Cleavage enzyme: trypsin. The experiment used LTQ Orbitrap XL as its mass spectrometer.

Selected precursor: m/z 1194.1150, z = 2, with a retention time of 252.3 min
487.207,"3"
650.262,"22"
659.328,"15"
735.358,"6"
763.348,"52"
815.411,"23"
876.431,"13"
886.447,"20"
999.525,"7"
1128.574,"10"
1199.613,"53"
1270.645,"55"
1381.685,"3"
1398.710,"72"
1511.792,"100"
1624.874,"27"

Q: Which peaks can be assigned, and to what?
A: y5+ (659.328), y7+ (815.411), y8+ (886.447), y9+ (999.525), y10+ (1128.574), y11+ (1199.613), y12+ (1270.645), y13+ (1398.710), y14+ (1511.792), y15+ (1624.874), b5+ (650.262), b6+ (763.348), b7+ (876.431), y13-NH3+ (1381.685)

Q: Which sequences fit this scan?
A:
1) YIEDELILQAAELAGVHEFAR [secure, 99%]

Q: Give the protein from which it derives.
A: Toxin secretion ATP-binding protein (paxB, Q88RG3), residues 585 to 605.

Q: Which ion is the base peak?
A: The signal at m/z 1511.792 is annotated y14+: the last 14 residues (LQAAELAGVHEFAR), charge 1+.

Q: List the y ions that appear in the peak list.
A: y5, y7, y8, y9, y10, y11, y12, y13, y14 and y15.